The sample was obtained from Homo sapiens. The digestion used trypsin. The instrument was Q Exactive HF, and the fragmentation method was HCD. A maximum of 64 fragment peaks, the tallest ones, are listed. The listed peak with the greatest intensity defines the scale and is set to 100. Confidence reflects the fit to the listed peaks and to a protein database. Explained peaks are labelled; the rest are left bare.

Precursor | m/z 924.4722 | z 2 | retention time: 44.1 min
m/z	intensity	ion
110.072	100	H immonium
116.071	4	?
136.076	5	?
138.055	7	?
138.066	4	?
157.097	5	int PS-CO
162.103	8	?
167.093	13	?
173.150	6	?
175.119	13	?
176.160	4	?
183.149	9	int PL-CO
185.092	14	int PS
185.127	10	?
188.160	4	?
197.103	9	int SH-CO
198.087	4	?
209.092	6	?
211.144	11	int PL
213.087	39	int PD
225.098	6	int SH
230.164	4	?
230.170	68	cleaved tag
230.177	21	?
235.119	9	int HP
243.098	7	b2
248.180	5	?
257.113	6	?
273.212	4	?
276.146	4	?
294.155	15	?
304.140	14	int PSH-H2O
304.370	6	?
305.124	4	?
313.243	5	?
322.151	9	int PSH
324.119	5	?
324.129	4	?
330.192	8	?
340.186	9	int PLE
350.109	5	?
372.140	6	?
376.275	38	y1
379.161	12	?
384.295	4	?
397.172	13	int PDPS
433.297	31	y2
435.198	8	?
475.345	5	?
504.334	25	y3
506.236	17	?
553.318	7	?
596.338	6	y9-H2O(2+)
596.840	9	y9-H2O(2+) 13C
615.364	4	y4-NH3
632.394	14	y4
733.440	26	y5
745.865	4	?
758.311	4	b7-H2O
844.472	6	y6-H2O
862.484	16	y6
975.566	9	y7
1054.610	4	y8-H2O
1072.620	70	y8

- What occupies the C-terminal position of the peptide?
  Lysine (K).

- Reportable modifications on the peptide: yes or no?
  Yep: acetylation on the N-terminus and a TMT 6/10/11-plex tag on K15.

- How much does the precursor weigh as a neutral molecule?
  1846.930 Da, which is the difference m/z − 1.00728 multiplied by 2.

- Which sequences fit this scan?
  [Acetyl]-AEPDPSHPLETQAGK[TMT6plex] (confident, 99%)

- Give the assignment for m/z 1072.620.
  That's y8 at m/z 1072.620, in other words the last 8 residues (PLETQAGK), charge 1+.

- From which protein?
  NAD-dependent protein deacetylase sirtuin-2 (SIRT2, Q8IXJ6), residues 2 to 16.